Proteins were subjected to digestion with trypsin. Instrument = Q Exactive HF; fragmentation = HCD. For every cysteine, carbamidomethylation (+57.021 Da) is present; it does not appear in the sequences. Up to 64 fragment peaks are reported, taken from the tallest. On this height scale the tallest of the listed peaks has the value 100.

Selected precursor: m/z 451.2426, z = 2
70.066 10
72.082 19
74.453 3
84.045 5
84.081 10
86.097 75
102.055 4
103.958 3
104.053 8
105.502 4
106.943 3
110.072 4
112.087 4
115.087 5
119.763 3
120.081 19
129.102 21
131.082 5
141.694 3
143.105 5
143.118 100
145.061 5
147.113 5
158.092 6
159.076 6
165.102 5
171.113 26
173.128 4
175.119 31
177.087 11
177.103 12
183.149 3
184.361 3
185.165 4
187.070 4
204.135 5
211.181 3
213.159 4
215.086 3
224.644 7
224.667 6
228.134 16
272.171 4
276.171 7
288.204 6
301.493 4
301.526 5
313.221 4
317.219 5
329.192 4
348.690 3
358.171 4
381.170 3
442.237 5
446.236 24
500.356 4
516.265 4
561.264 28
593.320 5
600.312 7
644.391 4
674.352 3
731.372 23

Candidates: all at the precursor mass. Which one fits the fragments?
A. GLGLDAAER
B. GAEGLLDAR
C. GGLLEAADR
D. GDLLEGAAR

Choice A, GLGLDAAER. Matched fragment ions of the b and y series: 7 for A, 1 for B, 4 for C and 1 for D.

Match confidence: confident, 99%
Fragment annotation: y1 +R = 175.12; y4 +AAE = 446.24; y5 +D = 561.26; y6 +L = 674.35; y7 +G = 731.37; b2 +GL = 171.11; b3 +G = 228.13; y1-NH3 = 158.09; y3-NH3 = 358.17; a2 = 143.12; p-H2O++ = 442.24; int. DA-CO = 159.08; int. DA = 187.07; immonium E-H2O = 84.05; immonium L/I = 86.10; immonium E = 102.06; immonium R-NH3 = 112.09